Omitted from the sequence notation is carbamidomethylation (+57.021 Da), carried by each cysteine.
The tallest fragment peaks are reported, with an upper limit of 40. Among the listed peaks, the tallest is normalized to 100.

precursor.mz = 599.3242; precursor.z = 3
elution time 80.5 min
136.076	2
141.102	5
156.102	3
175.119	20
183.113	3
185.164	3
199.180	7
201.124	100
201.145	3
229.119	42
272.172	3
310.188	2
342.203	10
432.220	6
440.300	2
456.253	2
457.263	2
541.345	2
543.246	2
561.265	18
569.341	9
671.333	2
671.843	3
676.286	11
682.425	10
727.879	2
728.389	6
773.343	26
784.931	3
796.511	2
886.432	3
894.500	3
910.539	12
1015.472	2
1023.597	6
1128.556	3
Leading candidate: DLILGRLELPDEQER
Estimated confidence: secure, 99%
Mods: none
Monoisotopic mass: 1794.9476 Da
Precursor mass error: +1.8 ppm
Explained intensity: 76%
Bond coverage: 10 of 14
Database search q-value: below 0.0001
Order not fixed by the main ion series: D1-L2, L4-R6, Q13-E14
Matched peaks: 201.124 -> a2; 229.119 -> b2; 773.343 -> y6; 175.119 -> y1; 561.265 -> y4; 910.539 -> b8; 676.286 -> y5; 342.203 -> b3; 432.220 -> y3; 1128.556 -> y9; 886.432 -> y7; 440.300 -> internal-ILGR; 727.879 -> y12²⁺; 1015.472 -> y8

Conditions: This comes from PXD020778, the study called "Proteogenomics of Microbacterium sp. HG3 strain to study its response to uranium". Taxon: Microbacterium sp. The sample: strain: HG3. The proteins underwent trypsin digestion. The instrument used was Q Exactive HF.